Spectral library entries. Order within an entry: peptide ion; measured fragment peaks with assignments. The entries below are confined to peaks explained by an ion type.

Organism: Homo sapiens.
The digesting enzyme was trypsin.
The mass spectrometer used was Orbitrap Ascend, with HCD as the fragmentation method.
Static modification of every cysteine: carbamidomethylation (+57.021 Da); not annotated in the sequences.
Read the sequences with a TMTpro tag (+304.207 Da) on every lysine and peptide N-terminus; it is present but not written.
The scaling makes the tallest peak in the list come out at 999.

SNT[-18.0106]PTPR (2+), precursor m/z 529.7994
```text
• 158.09 / 220 = y1-NH3
• 175.12 / 357 = y1
• 255.14 / 999 = y2-NH3
• 272.17 / 307 = y2
• 392.25 / 210 = b1
• 470.27 / 312 = y4
• 506.29 / 741 = b2
• 521.29 / 177 = prec-NH3 2+
• 589.33 / 367 = b3
• 667.35 / 253 = y6
• 787.43 / 371 = b5
```
Certainty: very likely, 90%